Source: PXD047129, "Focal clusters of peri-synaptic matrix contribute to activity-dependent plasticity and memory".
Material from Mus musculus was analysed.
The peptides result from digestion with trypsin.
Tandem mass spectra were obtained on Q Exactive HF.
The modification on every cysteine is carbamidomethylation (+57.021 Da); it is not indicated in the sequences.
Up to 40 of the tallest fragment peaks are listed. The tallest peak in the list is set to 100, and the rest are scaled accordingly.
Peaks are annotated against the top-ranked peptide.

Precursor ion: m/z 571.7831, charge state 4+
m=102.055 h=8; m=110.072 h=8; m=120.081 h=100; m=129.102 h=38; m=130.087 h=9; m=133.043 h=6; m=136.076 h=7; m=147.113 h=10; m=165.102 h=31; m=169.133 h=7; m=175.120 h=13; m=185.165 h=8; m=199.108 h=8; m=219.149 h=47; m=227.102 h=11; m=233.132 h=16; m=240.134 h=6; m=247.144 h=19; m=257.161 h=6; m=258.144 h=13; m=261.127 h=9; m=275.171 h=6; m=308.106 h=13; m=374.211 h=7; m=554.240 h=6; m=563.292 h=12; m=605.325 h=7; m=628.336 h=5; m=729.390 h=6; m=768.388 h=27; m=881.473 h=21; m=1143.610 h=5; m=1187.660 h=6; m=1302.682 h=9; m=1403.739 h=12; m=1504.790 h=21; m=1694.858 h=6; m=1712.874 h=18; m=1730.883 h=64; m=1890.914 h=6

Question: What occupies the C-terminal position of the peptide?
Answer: K, lysine.

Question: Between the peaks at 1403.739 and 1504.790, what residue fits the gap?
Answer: Subtraction gives 101.051, which matches the residue mass of threonine (T) (101.048).

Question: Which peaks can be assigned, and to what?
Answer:
147.113  y1 +K
275.171  y2 +Q
1187.660  y10
1302.682  y11 +D
1403.739  y12 +T
1504.790  y13 +T
1730.883  y15 +PE
1890.914  y16 +C
247.144  b2 +FV
554.240  b4 +FC
129.102  y1-H2O
130.087  y1-NH3
257.161  y2-H2O
258.144  y2-NH3
1712.874  y15-H2O
219.149  a2
199.108  internal-PE-CO
227.102  internal-PE
308.106  internal-FC
102.055  immonium E
120.081  immonium F
133.043  immonium C(cam)

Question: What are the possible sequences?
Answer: FVFCPETTDDEKKDLAIQK (prob. 99%)

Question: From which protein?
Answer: Rab5 GDP/GTP exchange factor (Rabgef1, Q9JM13), residues 222 to 240.